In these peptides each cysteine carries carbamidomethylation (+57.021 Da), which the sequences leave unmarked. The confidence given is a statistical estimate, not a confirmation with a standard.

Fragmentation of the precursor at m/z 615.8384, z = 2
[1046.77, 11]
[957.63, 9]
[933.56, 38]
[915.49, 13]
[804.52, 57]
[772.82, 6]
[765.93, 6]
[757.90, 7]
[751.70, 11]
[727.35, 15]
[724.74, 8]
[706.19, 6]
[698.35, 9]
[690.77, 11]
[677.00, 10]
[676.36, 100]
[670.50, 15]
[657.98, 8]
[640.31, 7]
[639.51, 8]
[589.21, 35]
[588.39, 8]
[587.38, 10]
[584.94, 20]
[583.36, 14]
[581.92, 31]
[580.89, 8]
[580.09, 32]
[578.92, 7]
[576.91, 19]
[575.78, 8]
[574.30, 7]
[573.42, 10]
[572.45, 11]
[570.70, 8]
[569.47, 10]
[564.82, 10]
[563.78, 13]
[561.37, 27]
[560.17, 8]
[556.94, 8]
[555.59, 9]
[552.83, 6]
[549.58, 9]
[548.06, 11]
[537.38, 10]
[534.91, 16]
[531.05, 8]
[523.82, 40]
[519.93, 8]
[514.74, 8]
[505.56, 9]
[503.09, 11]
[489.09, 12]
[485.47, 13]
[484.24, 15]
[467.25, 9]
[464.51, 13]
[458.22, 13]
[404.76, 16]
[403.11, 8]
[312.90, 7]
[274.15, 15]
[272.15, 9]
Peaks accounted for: 274.15 = y2, 561.37 = y5, 676.36 = y6, 804.52 = y7, 933.56 = y8, 523.82 = y9++, 670.50 = b6, 727.35 = b7, 957.63 = b9, 915.49 = y8-H2O, 537.38 = b5-H2O
Shortlist:
- ALIEKDGTEVR | 0.99
Modifications: none; Monoisotopic mass: 1229.6616 Da; Explained intensity: 36%; Backbone bonds with an ion: 7 of 10; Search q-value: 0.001; Neutral mass: 1229.662 Da; Order taken from the database: A1-L2, T8-E9, V10-R11

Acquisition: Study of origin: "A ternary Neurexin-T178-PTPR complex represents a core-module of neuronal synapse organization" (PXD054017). Organisms in this study: Mus musculus and Rattus norvegicus. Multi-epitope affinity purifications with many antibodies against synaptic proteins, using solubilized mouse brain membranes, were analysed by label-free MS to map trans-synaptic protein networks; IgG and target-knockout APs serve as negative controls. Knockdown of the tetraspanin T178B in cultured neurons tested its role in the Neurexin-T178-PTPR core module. Sample conditions: material: brain membrane fraction; treatment: affinity purification with anti-GRM4; method: Orbitrap Elite, CID top10. Digestion was done with trypsin. Dissociation method: CID. The fragment scans are low resolution (about ±0.5 m/z).